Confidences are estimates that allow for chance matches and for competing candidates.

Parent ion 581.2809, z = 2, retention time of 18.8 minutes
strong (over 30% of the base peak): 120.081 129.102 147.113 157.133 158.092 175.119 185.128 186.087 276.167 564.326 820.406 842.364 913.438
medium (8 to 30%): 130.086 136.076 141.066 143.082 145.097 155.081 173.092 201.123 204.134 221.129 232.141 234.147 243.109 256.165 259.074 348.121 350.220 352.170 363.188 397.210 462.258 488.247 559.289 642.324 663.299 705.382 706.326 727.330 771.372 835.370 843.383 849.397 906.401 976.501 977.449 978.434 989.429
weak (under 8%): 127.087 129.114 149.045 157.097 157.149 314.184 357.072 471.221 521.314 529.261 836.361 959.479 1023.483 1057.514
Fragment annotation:
175.119: y_1
276.167: y_2
488.247: y_4
559.289: y_5
706.326: y_6
835.370: y_7
906.401: y_8
185.128: b_2
256.165: b_3
771.372: b_8
158.092: y_1-NH3
471.221: y_4-NH3
642.324: y_6-CH4SO
913.438: y_9-CH4SO
157.133: a_2
348.121: AEM(+15.99) internal
129.114: Imm-R
Candidate: ALAAEM(+15.99)APDTR
P(correct): 0.99
Could also be: -
Molecular formula: C47H80N14O18S; Calculated monoisotopic mass: 1160.5496 Da; Mass error: -2.0 ppm; Bonds covered: 9 of 10; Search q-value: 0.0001; Measured neutral mass: 1160.547 Da; Residues the ladder does not order: A1-L2

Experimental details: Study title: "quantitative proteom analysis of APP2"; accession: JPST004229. The specimen is from Arabidopsis thaliana. Digestion was done with trypsin. Setup: Orbitrap Exploris 480, HCD.